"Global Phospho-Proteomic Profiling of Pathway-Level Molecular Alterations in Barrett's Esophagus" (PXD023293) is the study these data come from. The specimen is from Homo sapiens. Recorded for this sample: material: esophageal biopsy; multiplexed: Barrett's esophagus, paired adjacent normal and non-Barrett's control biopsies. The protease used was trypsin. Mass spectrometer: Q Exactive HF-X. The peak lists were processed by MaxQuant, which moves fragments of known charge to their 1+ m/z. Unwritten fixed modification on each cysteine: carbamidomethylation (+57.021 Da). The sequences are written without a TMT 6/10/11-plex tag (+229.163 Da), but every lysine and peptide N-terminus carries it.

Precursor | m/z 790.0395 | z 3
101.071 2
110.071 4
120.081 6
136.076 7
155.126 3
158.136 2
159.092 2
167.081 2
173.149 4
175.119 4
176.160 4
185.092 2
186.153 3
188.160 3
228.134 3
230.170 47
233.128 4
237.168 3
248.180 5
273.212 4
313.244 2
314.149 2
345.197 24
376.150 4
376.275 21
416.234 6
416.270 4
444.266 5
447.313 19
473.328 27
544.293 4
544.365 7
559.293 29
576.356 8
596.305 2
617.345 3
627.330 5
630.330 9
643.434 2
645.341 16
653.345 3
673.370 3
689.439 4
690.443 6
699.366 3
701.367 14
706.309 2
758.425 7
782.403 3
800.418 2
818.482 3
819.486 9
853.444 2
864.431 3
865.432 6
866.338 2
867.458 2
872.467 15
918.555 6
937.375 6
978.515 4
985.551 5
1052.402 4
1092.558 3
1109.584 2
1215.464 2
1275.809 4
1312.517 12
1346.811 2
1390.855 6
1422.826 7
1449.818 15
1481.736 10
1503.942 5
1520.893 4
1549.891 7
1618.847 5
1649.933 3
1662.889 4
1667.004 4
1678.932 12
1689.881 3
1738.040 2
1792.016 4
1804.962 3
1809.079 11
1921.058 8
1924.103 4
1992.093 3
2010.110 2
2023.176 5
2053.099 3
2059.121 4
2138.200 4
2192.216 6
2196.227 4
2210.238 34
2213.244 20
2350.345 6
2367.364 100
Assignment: EANTLNLAPYDACWNACR
Probability: 0.90
Lower-ranked matches: n/a
PTMs: only the fixed ones; Calculated mass: 2367.0939 Da; Share of listed intensity explained: 19%; Backbone bonds with an ion: 12 of 17; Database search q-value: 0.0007; From protein: Translation initiation factor eIF2B subunit gamma (EIF2B3, Q9NR50); Residues: 269-286; Order not fixed by the main ion series: E1-N3, W14-C17
Ion assignments:
ion	m/z
y1	175.119
y5	706.309
y6	866.338
y7	937.375
y8	1052.402
y9	1215.464
y10	1312.517
b3	544.293
b4	645.341
b5	758.425
b6	872.467
b7	985.551
b4-H2O	627.330
a4	617.345
Imm-Y	136.076
Imm-W	159.092
tag ion	230.170